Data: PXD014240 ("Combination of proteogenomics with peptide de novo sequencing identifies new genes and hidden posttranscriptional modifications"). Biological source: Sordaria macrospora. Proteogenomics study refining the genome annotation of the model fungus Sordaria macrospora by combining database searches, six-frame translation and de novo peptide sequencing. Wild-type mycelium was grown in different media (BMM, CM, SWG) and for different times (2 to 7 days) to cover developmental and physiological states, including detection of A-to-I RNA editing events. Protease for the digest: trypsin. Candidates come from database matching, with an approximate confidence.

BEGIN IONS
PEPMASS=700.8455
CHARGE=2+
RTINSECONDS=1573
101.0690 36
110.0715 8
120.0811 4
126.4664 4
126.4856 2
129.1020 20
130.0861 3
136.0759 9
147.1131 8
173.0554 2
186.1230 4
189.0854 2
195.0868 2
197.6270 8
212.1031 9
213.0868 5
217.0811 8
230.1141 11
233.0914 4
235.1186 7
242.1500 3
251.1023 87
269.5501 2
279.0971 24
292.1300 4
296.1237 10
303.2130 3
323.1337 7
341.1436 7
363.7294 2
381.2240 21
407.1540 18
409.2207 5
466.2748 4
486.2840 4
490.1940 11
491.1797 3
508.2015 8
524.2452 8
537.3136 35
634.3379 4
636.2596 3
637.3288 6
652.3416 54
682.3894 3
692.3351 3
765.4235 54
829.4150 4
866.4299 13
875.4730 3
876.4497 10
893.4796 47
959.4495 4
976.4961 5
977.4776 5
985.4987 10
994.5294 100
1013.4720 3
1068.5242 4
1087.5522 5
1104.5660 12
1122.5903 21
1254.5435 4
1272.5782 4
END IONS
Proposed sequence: DYQTQIDAYRK (very strong)
Calculated monoisotopic mass: 1399.6732 Da
Matched intensity: 71%
Bonds covered: 9 of 10
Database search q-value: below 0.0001
From protein: Eukaryotic translation initiation factor 3 subunit C (NIP1, A0A8S8ZJD4)
Location: 195-205
Order not shown by the fragments: D1-Y2
Fragment assignments: 994.5294 = y8; 251.1023 = a2; 765.4235 = y6; 652.3416 = y5; 893.4796 = y7; 537.3136 = y4; 279.0971 = b2; 1122.5903 = y9; 129.1020 = y1-H2O; 407.1540 = b3; 1104.5660 = y9-H2O; 490.1940 = b4-H2O; 230.1141 = internal QT; 876.4497 = y7-NH3; 136.0759 = Y immonium; 212.1031 = internal QT-H2O; 147.1131 = y1; 508.2015 = b4; 466.2748 = y3; 634.3379 = y5-H2O; 292.1300 = internal YQ; 303.2130 = y2; 875.4730 = y7-H2O; 130.0861 = y1-NH3; 242.1500 = internal QI; 636.2596 = b5; 692.3351 = prec-NH3++; 491.1797 = b4-NH3